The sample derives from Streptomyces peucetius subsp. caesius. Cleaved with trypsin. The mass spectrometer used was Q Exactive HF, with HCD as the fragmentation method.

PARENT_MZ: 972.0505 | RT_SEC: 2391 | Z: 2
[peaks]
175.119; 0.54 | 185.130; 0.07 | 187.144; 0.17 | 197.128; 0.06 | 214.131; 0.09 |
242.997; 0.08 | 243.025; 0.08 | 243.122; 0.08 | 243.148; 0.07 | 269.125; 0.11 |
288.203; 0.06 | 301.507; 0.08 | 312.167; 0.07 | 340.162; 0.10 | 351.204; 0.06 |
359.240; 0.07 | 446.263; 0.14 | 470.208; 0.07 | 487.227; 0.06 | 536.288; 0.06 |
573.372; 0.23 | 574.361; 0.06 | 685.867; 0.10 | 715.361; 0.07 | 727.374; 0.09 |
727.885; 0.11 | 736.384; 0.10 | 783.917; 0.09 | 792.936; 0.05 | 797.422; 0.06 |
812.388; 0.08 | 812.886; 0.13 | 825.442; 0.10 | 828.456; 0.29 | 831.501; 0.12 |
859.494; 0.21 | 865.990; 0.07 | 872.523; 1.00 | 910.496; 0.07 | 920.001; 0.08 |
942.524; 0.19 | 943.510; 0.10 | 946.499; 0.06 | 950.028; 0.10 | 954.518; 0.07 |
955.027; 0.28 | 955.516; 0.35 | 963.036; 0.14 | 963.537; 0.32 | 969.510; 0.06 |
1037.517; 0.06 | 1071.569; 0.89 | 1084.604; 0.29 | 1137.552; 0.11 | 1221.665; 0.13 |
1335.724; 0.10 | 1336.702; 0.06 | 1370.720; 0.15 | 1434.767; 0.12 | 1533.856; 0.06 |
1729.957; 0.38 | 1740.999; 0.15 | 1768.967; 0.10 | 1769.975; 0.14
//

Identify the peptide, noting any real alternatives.
#1 [+57.0215]-RPVVVNHPDLGETIAIR (fairly high)

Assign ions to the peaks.
y1 +R = 175.12, y2 +I = 288.20, y3 +A = 359.24, y5 +TI = 573.37, y8 +LGE = 872.52, y10 +PD = 1084.60, y11 +H = 1221.67, y12 +N = 1335.72, y13 +V = 1434.77, y14 +V = 1533.86, y16 +PV = 1729.96, b1 +[+57.0215]-R = 214.13, b7 = 859.49, b9 +PD = 1071.57, b9++ = 536.29, b12 +LGE = 1370.72, b12++ = 685.87, b13++ +T = 736.38, b14++ +I = 792.94, b15++ +A = 828.46, b16 +I = 1768.97, b13-H2O++ = 727.37, b13-NH3++ = 727.89, b14-H2O++ = 783.92, a7 = 831.50, precursor-H2O++ = 963.04, precursor-NH3++ = 963.54, int(IA) = 185.13, int(PV) = 197.13, b16 isotope = 1769.98

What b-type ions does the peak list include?
b1, b7, b9, b12, b13, b14, b15 and b16.